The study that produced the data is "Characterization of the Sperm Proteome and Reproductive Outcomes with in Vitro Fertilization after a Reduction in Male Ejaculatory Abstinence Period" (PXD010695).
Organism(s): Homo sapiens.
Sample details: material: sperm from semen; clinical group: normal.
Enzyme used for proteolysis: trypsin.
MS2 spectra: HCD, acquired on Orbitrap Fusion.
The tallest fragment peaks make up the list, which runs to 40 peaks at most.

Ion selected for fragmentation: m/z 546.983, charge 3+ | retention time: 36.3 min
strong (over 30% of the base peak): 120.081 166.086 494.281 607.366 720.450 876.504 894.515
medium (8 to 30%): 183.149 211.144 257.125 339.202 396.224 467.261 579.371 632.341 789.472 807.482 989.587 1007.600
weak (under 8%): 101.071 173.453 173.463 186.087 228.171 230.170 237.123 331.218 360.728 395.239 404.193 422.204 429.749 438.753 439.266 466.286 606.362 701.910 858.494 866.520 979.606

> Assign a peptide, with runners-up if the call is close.
[TMT6plex]-TYLISSIPLQGAF [0.99]

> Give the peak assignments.
166.09  y1
237.12  y2
422.20  y4
632.34  y6
331.22  b1
494.28  b2
607.37  b3
720.45  b4
807.48  b5
894.52  b6
1007.60  b7
404.19  y4-H2O
789.47  b5-H2O
876.50  b6-H2O
989.59  b7-H2O
466.29  a2
579.37  a3
866.52  a6
979.61  a7
183.15  internal IP-CO
186.09  internal QG
211.14  internal IP
257.13  internal QGA
339.20  internal PLQ
396.22  internal PLQG
467.26  internal PLQGA
101.07  Imm-Q
120.08  Imm-F
230.17  whole tag

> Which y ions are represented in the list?
y1, y2, y4 and y6.